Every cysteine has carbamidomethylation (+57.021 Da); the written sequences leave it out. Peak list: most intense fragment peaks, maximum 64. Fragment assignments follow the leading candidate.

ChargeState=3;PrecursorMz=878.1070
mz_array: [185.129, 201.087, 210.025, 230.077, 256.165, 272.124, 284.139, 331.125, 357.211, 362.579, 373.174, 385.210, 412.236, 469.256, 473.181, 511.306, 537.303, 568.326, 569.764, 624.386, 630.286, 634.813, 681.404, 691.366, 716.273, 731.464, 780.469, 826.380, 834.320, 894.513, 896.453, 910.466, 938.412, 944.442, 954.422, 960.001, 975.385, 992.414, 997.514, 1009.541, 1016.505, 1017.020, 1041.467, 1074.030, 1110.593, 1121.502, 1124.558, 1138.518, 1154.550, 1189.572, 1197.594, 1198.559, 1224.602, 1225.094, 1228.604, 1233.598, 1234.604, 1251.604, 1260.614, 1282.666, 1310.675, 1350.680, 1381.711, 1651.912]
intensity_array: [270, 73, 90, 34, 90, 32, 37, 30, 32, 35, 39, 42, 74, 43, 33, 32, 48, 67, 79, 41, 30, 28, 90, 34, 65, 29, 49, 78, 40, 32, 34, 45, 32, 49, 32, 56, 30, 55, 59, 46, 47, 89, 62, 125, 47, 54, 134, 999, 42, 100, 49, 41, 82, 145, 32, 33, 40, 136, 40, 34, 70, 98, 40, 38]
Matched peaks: 537.30 y4, 826.38 y6 +CE, 954.42 y7 +Q, 1041.47 y8 +S, 1138.52 y9 +P, 569.76 y9²⁺, 1251.60 y10 +I, 1350.68 y11 +V, 1017.02 y17²⁺, 1074.03 y18²⁺ +N, 1124.56 y19²⁺ +T, 1224.60 y21²⁺ +AE, 185.13 b2 +LA, 256.17 b3 +A, 385.21 b4 +E, 1154.55 b11, 1381.71 b13 +KV, 691.37 b13²⁺, 1121.50 y9-NH3, 1233.60 y10-H2O, 1234.60 b22-H2O²⁺, 357.21 a4, 201.09 int. AE, 230.08 int. NN(+0.98), 272.12 int. AAE, 284.14 int. PW, 331.13 int. TNN(+0.98), 373.17 int. AAET, 412.24 int. PWK, 469.26 int. GPWK, 473.18 int. PSQC, 511.31 int. PWKV, 624.39 int. PWKVI, 716.27 int. PSQCEN, 1225.09 y21²⁺+i
Possible sequences:
- LAAETNN(+0.98)VGPWKVIPSQCENYIK [25%]
- LAAETN(+0.98)NVGPWKVIPSQCENYIK [15%]
The fragments leave the site open.
Neutral mass: 2631.299 Da

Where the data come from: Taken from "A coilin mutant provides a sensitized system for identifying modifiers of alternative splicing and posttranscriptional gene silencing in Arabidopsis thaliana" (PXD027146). Derived from Arabidopsis thaliana. The sample: strain: Col-0; material: seedlings; time: 2 weeks old. Protease: trypsin. Instrument: Q Exactive (fragmentation by HCD).